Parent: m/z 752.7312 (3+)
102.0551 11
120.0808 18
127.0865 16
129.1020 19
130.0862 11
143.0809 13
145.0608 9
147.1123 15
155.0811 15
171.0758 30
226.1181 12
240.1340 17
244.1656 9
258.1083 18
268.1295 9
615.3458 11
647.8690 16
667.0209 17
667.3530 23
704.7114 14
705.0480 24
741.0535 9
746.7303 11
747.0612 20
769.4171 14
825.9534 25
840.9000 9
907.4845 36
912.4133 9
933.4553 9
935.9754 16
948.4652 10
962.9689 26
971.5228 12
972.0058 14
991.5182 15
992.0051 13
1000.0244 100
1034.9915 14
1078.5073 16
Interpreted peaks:
- y1+ +K, 147.11
- y12++, 647.87
- y14++ +QD, 769.42
- y15++ +I, 825.95
- y16++ +Y, 907.48
- y17++ +Q, 971.52
- y18++ +G, 1000.02
- y18+++, 667.02
- y19+++ +I, 704.71
- b2+ +GS, 145.06
- y1-H2O+, 129.10
- y1-NH3+, 130.09
- y18-NH3++, 991.52
- b3-H2O+, 240.13
- p-H2O+++, 746.73
- p-NH3+++, 747.06
- y18+++ isotope, 667.35
- y19+++ isotope, 705.05
Candidates:
1. GSIGQYIQDRSVGHSRIPSAK, 90%
Mods: none
Formula: C96H158N32O31
Calculated monoisotopic mass: 2255.1771 Da
Precursor mass error: -2.3 ppm
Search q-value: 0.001
Protein match: Ubiquitin carboxyl-terminal hydrolase CYLD (CYLD, Q9NQC7)
Location: 44-64
Order not shown by the fragments: G1-S2, Q8-D9, R10-A20

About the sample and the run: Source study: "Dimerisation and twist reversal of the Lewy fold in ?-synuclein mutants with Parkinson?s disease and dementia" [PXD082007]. Biological source: Homo sapiens. Sample conditions: material: brain; extract: sarkosyl-insoluble fraction; method: label-free LC-MS/MS, Q Exactive Plus. Digestion protease: trypsin. Fragmentation | HCD.